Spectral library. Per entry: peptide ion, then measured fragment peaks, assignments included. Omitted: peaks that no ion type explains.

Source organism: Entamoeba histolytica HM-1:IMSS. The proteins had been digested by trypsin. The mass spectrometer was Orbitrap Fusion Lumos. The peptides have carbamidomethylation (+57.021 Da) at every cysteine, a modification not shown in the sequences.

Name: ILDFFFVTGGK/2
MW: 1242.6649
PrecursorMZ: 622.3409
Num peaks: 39
130.086 49 y1-NH3
147.113 71 y1
173.128 19 int(VT-CO)
183.113 20 int(VT-H2O)
186.124 35 y2-H2O
199.181 999 a2
201.123 85 int(VT)
204.134 61 y2
219.149 31 int(FV-CO)
227.175 274 b2
229.118 80 int(LD)
235.108 123 int(DF-CO)
247.145 19 int(FV)
258.145 24 int(VTG)
261.156 195 y3
263.103 118 int(DF)
267.149 79 int(FF-CO)
295.144 107 int(FF)
342.202 226 b3
344.193 26 y4-H2O
348.192 25 int(FVT)
362.203 537 y4
376.187 65 int(LDF)
394.213 35 int(FFV)
410.171 248 int(DFF)
442.214 53 int(FFF)
443.262 22 y5-H2O
461.273 270 y5
489.272 13 b4
495.262 44 int(FFVT)
523.253 36 int(LDFF)
557.239 166 int(DFFF)
608.340 339 y6
737.391 15 y7-H2O
755.408 308 y7
902.476 237 y8
999.492 37 y9-H2O
1017.503 737 y9
1130.587 231 y10
Certainty: 99%

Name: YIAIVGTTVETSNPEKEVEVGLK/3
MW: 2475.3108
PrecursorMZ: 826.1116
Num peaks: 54
173.128 154 int(TV-CO)
185.128 144 int(IA)
185.165 34 int(IV-CO)
201.123 72 int(TV)
213.160 21 int(IV)
229.119 19 int(VE)
249.160 999 a2
258.145 24 int(EK)
260.197 45 y2
277.154 583 b2
284.197 58 int(AIV)
298.212 36 int(IAI)
317.218 180 y3
330.165 33 int(TVE)
341.217 18 int(AIVG)
348.192 630 b3
355.197 18 int(PEK)
359.193 35 int(VGTT)
416.286 138 y4
433.281 100 a4
461.276 94 b4
545.329 77 y5
560.346 18 b5
644.396 51 y6
664.858 19 y12 2+
712.351 31 int(PEKEVE)
715.378 44 y13 2+
773.438 58 y7
779.900 61 y14 2+
829.437 63 y15 2+
879.959 77 y16 2+
901.533 45 y8
930.484 67 y17 2+
949.990 34 y18-H2O 2+
950.489 54 y18-H2O 2+ M+1
958.993 337 y18 2+
999.524 58 y19-H2O 2+
1008.527 319 y19 2+
1056.557 19 y20-NH3 2+
1065.071 89 y20 2+
1091.584 28 y21-H2O 2+
1092.084 46 y21-NH3 2+
1100.588 251 y21 2+
1127.630 270 y10
1241.672 77 y11
1328.703 129 y12
1412.725 27 y13-NH3
1429.753 143 y13
1540.785 30 y14-H2O
1541.778 41 y14-NH3
1558.793 153 y14
1657.861 70 y15
1758.903 37 y16
1916.978 22 y18
Certainty: 99%

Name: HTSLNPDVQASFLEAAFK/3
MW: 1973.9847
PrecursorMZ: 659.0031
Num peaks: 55
172.108 37 int(QA-CO)
183.113 62 y3 2+
185.092 112 int(PD-CO)
191.118 51 int(AF-CO)
200.103 43 int(QA)
200.139 33 int(LN-CO)
207.113 75 int(SF-CO)
213.087 529 int(PD)
219.113 33 int(AF)
228.134 125 int(LN)
233.165 46 int(FL-CO)
235.107 55 int(SF)
239.114 188 b2
243.134 45 int(LE)
261.160 36 int(FL)
272.124 34 int(EAA)
277.140 36 b5 2+
294.181 165 y2
312.155 63 int(PDV)
314.172 57 int(LEA)
325.667 56 b6 2+
326.146 46 b3
365.218 128 y3
374.667 80 b7-NH3 2+
383.180 145 b7 2+
421.220 71 b4-H2O
432.715 88 b8 2+
436.255 193 y4
439.230 123 b4
440.211 52 int(LNPD)
523.258 33 b10-H2O 2+
525.277 60 a5
535.262 99 b5-H2O
536.248 47 b5-NH3
547.287 106 y5-H2O
548.272 49 y5-NH3
553.272 999 b5
565.296 182 y5
678.382 223 y6
747.341 83 b7-H2O
748.328 39 b7-NH3
765.352 923 b7
825.450 161 y7
836.427 65 a8
846.408 44 b8-H2O
864.421 290 b8
912.482 406 y8
965.508 34 y9-H2O
983.518 418 y9
992.480 63 b9
1093.565 34 y10-H2O
1094.551 139 y10-NH3
1111.576 158 y10
1132.534 49 b11-H2O
1210.644 47 y11
Certainty: 99%

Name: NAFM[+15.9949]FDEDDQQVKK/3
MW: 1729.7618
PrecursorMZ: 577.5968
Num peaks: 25
158.092 999 a2
186.087 373 b2
275.208 258 y2
307.188 78 y5-NH3 2+
333.157 145 b3
374.276 117 y3
410.138 75 int(M[+15.9949]FD)
502.335 90 y4
552.762 114 y9 2+
556.265 160 parent-CH4SO 3+
613.369 133 y5-NH3
626.296 243 y10 2+
630.392 150 y5
667.815 157 y11-CH4SO 2+
699.814 211 y11 2+
700.320 254 y11 2+ M+1
745.419 183 y6
764.349 68 y12-H2O 2+
773.344 106 y12 2+
860.447 203 y7
971.480 102 y8-H2O
989.489 244 y8
1086.503 90 y9-H2O
1104.516 342 y9
1251.582 431 y10
Certainty: 99%

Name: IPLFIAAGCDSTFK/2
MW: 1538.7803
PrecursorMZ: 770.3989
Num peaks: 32
157.133 41 int(IA-CO)
183.149 620 a2
185.129 45 int(IA)
211.144 999 b2
233.165 177 int(LF-CO)
261.160 147 int(LF)
294.181 97 y2
306.217 41 b3-H2O
324.228 203 b3
332.198 38 int(FIA)
358.212 672 int(PLF)
395.229 62 y3
403.234 30 int(FIAA)
443.303 235 a4
471.297 352 b4
482.261 158 y4
542.334 135 int(PLFIA)
556.384 71 a5
584.383 48 b5
597.288 89 y5
613.368 67 int(PLFIAA)
655.417 53 b6
713.852 82 y13 2+
757.320 66 y6
814.339 426 y7
867.364 30 y8-H2O
885.377 457 y8
956.413 955 y9
1069.496 474 y10
1216.565 596 y11
1329.646 324 y12
1426.698 64 y13
Certainty: 99%